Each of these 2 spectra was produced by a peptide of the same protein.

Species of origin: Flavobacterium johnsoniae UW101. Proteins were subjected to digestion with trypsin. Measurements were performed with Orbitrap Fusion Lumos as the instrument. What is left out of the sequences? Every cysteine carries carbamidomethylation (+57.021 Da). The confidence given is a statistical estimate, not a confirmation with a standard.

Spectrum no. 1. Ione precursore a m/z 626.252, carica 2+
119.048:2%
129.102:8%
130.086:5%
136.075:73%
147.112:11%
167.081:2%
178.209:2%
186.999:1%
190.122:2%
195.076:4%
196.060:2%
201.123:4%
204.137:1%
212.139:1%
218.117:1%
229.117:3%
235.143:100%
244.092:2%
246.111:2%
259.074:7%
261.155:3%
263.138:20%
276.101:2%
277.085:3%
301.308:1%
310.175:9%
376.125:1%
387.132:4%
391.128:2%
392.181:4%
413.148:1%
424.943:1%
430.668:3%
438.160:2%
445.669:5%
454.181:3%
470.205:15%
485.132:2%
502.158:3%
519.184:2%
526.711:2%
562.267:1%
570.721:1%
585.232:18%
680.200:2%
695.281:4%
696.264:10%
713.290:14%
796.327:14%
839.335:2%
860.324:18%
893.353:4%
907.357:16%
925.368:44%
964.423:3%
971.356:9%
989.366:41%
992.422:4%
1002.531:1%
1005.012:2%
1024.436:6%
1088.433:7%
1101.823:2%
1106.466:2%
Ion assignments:
235.14: a2
136.08: imm. Y
925.37: y7-64
989.37: y7
263.14: b2
860.32: y6
585.23: y4
470.21: y3
713.29: y5
796.33: y6-64
147.11: y1
696.26: y5-17
971.36: y7-18
310.18: y2
129.10: y1-18
1088.43: y8
259.07: internal EM[Oxidation]-18
1024.44: y8-64
130.09: y1-17
201.12: internal VE-28
392.18: b3
695.28: y5-18
430.67: y6^2+
277.09: internal EM[Oxidation]
229.12: internal VE
276.10: internal M[Oxidation]Q
244.09: internal QD
391.13: internal M[Oxidation]QD
Best candidate: YVEM[Oxidation]QDCYK
Confidence in the match: near certain
Competing matches: none found

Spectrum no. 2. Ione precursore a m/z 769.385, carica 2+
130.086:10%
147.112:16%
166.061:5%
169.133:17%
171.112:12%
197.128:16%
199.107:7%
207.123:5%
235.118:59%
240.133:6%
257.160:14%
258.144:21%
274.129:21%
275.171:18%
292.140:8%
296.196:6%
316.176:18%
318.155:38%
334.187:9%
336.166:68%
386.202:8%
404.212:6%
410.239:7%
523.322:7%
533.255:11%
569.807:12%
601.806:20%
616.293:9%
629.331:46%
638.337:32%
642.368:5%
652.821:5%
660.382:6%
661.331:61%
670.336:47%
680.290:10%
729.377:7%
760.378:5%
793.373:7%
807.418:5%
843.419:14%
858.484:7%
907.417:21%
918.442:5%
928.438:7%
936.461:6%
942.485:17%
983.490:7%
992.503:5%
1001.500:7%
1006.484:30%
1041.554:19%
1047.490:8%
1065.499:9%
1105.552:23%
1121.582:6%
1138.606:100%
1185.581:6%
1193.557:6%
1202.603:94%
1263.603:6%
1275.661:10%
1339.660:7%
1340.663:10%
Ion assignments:
1138.61: y10-64
1202.60: y10
336.17: b3
661.33: y11-18^2+
235.12: internal PH
670.34: y11^2+
318.16: b3-18
638.34: y11-64^2+
1006.48: y8
1105.55: y9
258.14: y2-17
907.42: y7
601.81: y10^2+
1041.55: y9-64
275.17: y2
942.49: y8-64
169.13: internal PV-28
197.13: internal PV
147.11: y1
843.42: y7-64
257.16: y2-18
569.81: y10-64^2+
171.11: a2
533.26: y4
1275.66: y11-64
130.09: y1-17
680.29: y5
1340.66: y11 13C
334.19: internal HPV
616.29: y5-64
386.20: y3-18
410.24: internal PVVN
729.38: y6-64
199.11: b2
523.32: internal PVVNL
793.37: y6
858.48: b8
1339.66: y11
404.21: y3
296.20: internal PVV
1263.60: b11
1185.58: y10-17
760.38: precursor-18^2+
207.12: internal PH-28
Best candidate: TPHPVVNLM[Oxidation]EEQK
Confidence in the match: near certain
Competing matches: none found

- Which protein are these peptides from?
  CTP synthase (pyrG, A5FHA4).

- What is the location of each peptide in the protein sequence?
  YVEMQDCYK (302-310), TPHPVVNLMEEQK (413-425).

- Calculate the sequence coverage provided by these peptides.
  Coverage 4% (22/537 residues).